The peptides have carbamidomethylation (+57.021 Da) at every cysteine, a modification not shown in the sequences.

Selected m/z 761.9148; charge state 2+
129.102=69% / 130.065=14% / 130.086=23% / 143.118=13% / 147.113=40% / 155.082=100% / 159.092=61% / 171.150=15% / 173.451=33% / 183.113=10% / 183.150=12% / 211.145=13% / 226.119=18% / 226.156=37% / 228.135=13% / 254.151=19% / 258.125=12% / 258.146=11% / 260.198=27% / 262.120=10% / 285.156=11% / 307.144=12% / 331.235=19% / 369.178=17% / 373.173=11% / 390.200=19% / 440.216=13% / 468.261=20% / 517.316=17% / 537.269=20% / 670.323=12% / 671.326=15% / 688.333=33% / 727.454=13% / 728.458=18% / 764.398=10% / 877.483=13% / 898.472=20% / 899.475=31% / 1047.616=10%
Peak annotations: 147.113 = y(1); 390.200 = y(3); 537.269 = y(4); 764.398 = y(6); 877.483 = y(7); 129.102 = y(1)-H2O; 130.086 = y(1)-NH3; 258.146 = y(2)-H2O; 373.173 = y(3)-NH3
Putative peptide: KFQEILNIFNEK, probability 90%
Modifications: none
Calculated monoisotopic mass: 1521.8191 Da
Bonds covered: 5 of 11
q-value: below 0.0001

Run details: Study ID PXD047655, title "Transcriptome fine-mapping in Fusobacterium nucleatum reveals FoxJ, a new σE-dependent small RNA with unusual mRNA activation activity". Taxon: Fusobacterium nucleatum subsp. nucleatum ATCC 23726. Experimental condition: strain: ATCC 23726; material: cells; genome: NZ_CP028109.1. Enzymatic digestion was performed using trypsin. Instrument: Orbitrap Fusion, HCD.